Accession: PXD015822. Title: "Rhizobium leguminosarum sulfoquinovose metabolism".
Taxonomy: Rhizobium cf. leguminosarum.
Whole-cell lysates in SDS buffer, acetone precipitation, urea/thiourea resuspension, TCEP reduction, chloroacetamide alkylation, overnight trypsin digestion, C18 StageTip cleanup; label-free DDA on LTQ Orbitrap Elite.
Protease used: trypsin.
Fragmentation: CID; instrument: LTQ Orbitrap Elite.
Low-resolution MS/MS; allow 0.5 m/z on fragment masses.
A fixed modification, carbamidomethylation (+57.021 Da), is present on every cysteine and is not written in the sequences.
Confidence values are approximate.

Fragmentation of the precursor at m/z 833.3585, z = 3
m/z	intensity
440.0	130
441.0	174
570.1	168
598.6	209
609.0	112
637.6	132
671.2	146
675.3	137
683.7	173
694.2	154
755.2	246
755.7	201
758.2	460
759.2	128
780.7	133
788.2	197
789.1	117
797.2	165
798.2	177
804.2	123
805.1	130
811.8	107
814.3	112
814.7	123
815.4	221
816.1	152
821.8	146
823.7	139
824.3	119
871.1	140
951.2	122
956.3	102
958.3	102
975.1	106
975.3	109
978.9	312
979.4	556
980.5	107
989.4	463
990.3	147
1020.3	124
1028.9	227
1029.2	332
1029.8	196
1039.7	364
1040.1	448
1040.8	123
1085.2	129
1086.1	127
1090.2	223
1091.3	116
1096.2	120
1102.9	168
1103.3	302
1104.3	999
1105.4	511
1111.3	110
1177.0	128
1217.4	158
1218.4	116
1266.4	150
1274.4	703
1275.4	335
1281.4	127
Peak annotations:
* 441.0 = y3+
* 570.1 = y4+
* 671.2 = y5+
* 758.2 = y6+
* 989.4 = y8+
* 1104.3 = y9+
* 1217.4 = y10+
* 1274.4 = y11+
* 637.6 = y11++
* 694.2 = y12++
* 1040.1 = y18++
* 804.2 = b8+
* 951.2 = b9+
* 1111.3 = b10+
* 1281.4 = b12+
* 755.2 = b14++
* 1029.2 = b19++
* 1103.3 = b20++
* 1020.3 = b19-H2O++
* 759.2 = y6+ isotope
* 990.3 = y8+ isotope
* 1105.4 = y9+ isotope
* 1218.4 = y10+ isotope
* 1275.4 = y11+ isotope
Ranked matches: {"AGYKPGDDM[+15.9949]CLGLDCASTEFFK": "confident, 98%"}
Mods: oxidation on M9; Chemical formula: C107H160N26O37S3; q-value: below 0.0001; Neutral mass: 2497.054 Da